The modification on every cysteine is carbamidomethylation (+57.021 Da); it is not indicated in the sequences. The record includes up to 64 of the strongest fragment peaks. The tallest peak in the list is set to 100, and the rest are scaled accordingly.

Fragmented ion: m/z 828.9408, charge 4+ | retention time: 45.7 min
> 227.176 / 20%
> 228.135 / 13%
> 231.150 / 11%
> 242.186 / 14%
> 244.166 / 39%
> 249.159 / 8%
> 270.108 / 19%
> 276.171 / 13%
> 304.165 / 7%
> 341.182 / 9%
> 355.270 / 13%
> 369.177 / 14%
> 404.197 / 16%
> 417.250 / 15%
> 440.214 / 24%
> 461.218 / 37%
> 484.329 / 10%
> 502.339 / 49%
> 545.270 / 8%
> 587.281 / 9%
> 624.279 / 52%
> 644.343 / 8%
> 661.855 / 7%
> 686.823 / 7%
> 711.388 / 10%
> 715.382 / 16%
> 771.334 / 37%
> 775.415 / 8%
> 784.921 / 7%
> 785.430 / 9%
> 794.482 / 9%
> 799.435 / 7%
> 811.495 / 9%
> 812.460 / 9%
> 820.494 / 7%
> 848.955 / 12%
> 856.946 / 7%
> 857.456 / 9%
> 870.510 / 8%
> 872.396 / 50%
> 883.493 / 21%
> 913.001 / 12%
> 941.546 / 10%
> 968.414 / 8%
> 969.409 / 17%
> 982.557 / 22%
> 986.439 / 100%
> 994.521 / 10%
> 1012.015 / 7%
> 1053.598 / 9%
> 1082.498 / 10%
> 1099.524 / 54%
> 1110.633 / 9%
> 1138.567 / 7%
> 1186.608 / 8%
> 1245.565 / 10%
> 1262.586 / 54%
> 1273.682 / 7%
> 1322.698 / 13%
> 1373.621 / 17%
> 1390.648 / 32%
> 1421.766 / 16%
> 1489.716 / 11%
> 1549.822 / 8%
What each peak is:
227.176,b2
228.135,int. VQ
242.186,int. IK
244.166,y2
270.108,int. PGD
276.171,int. KF
355.270,b3
369.177,int. PGDV
404.197,y3
440.214,int. PGDVA
461.218,y4
484.329,b4-H2O
502.339,b4
624.279,y5
686.823,y11-H2O++
870.510,b8
872.396,y7
941.546,b9
969.409,y8-NH3
986.439,y8
1082.498,y9-NH3
1099.524,y9
1186.608,y20++
1245.565,y10-NH3
1262.586,y10
1373.621,y11-NH3
1390.648,y11
1489.716,y12
Rank 1: IIKFPGDVAPKTDKELAVQYLNTFYGCPK
Reliability: high
Other candidates: -
Mods: only the fixed ones; Theoretical neutral mass: 3311.7264 Da; Matched intensity: 65%; Cleavages seen: 15 of 28; Protein's organism: Homo sapiens; Order taken from the database: P5-V8, P10-A17, T23-F24, P28-K29

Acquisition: The sample originates from Homo sapiens. The sample: strain: primary adipose-derived stem cells; medium: StemPro E8 serum- and albumin-free medium; time: 24 h preconditioning; method: nanoUPLC C18 reversed phase, Q Exactive Plus, positive mode, label-free. Fragmentation was carried out by HCD.